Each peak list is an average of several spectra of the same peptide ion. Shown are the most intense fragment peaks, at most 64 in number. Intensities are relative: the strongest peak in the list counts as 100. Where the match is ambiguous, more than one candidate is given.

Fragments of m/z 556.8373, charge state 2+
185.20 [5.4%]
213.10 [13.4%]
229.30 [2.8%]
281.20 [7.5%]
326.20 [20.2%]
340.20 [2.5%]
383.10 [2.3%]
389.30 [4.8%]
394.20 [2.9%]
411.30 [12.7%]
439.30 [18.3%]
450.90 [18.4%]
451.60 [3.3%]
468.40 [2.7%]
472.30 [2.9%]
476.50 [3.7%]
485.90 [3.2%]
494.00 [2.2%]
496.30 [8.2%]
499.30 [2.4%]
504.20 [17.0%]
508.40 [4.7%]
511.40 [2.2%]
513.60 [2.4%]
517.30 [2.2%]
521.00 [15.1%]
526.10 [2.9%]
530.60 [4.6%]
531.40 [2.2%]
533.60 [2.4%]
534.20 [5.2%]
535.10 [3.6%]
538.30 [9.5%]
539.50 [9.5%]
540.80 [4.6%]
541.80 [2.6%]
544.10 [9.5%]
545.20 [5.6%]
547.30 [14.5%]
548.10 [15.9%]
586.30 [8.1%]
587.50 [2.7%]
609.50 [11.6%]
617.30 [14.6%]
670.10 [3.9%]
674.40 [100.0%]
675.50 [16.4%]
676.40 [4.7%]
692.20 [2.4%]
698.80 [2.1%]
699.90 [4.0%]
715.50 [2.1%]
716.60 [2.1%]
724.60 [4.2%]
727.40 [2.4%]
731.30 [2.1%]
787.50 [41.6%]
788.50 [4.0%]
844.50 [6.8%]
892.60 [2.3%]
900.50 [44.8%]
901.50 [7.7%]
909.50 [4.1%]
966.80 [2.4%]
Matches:
#1 VLLLGLDNAGK (prob. 0.99)
Modified residues: none
Molecular formula: C50H89N13O15
Calculated monoisotopic mass: 1111.6601 Da
Cleavages seen: 7 of 10
From protein: ADP-ribosylation factor-like protein alp41 (alp41, Q09767)
Species: Schizosaccharomyces pombe
Order not shown by the fragments: V1-L2, N8-A9, G10-K11
Fragment assignments:
m/z 185.20: a2
m/z 213.10: b2
m/z 326.20: b3
m/z 389.30: y4
m/z 394.20: y8²⁺
m/z 411.30: a4
m/z 439.30: b4
m/z 450.90: y9²⁺
m/z 496.30: b5
m/z 504.20: y5
m/z 548.10: precursor-H2O²⁺
m/z 609.50: b6
m/z 617.30: y6
m/z 674.40: y7
m/z 675.50: y7 iso1
m/z 787.50: y8
m/z 788.50: y8 iso1
m/z 900.50: y9
m/z 901.50: y9 iso1
m/z 909.50: b9

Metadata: Sample source (organism): Schizosaccharomyces pombe. Peptides were fragmented with CID. Expect fragment mass errors of up to 0.5 m/z.